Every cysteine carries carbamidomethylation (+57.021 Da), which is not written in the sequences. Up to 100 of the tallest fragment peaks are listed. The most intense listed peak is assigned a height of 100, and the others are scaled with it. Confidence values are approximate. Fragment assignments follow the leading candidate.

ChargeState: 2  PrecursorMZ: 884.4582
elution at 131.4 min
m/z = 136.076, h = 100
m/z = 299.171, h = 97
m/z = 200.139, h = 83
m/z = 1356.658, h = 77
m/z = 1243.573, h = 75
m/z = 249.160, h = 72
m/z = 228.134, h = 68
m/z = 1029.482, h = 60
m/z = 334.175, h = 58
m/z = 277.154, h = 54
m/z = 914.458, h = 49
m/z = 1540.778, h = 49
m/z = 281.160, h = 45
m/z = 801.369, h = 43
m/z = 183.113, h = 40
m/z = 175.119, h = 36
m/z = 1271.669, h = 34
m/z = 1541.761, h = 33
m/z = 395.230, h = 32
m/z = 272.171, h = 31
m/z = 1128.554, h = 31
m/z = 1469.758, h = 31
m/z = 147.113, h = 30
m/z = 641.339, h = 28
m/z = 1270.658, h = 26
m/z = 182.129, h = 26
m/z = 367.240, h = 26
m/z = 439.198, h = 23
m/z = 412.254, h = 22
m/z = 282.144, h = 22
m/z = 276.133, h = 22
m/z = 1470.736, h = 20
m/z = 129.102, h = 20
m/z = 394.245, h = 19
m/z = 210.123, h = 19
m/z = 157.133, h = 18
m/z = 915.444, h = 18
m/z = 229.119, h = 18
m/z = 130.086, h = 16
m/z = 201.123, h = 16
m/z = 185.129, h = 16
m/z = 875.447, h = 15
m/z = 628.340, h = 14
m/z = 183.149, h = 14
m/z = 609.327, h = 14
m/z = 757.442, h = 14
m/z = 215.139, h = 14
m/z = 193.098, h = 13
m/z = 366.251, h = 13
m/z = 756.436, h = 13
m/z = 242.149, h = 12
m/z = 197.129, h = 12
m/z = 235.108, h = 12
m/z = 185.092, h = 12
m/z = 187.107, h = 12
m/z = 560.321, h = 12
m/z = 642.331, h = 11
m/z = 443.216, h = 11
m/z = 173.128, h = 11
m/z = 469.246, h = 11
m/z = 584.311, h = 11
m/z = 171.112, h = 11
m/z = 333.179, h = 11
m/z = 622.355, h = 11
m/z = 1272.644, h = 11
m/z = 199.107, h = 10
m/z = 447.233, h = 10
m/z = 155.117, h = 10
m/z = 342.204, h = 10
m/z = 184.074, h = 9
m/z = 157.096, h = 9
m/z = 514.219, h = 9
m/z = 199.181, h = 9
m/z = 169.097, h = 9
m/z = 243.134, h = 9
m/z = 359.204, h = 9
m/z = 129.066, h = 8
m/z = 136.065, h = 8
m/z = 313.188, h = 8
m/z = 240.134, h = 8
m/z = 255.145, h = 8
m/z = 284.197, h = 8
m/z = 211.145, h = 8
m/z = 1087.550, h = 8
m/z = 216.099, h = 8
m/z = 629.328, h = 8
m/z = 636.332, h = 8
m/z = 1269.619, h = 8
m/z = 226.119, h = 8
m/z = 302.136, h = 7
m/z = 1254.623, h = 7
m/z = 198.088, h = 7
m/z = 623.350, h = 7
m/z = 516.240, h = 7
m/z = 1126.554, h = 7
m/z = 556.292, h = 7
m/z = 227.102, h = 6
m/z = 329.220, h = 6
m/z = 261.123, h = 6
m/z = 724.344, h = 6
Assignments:
y1	175.119
y2	272.171
y5	584.311
y6	641.339
y7	801.369
y8	914.458
y9	1029.482
y10	1128.554
y11	1243.573
y12	1356.658
y13	1469.758
y14	1540.778
b2	228.134
b3	299.171
b4	412.254
y2-NH3	255.145
y4-H2O	469.246
b2-H2O	210.123
b3-H2O	281.160
b3-NH3	282.144
b4-H2O	394.245
b4-NH3	395.230
b6-H2O	622.355
b6-NH3	623.350
a2	200.139
p-H2O++	875.447
internal PS-CO	157.096
internal AI-CO	157.133
internal VA	171.112
internal PS	185.092
internal AI	185.129
internal SQ-H2O	198.088
internal LD-CO	201.123
internal SQ	216.099
internal QP	226.119
internal LD	229.119
internal VAI	284.197
internal ILD	342.204
internal LDVD	443.216
Call: QVAILDVDICGPSQPR (99%)
Modifications: only the fixed ones
Calculated mass: 1766.8985 Da
Precursor error: +1.9 ppm
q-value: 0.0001
Protein: Cytosolic Fe-S cluster assembly factor NUBP1 homolog (nubp-1, Q93459)
Protein positions: 90-105
Protein's organism: Caenorhabditis elegans
Observed mass: 1766.902 Da
Apparently also in the isolation window: YLGYPSSQNPVLNWK/2 at m/z 883.45, with y1 147.113, b2 277.154, b3 334.175, y3 447.233, y4 560.321, y6 756.436

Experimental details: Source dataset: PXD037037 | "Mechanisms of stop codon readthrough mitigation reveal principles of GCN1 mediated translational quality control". The study's record names Caenorhabditis elegans and Homo sapiens. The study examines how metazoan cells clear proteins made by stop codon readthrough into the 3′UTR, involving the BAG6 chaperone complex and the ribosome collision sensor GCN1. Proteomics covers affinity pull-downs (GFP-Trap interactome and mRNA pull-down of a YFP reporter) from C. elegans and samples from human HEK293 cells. Digested with trypsin. Mass spectrometer: Q Exactive HF. Fragmentation method: HCD.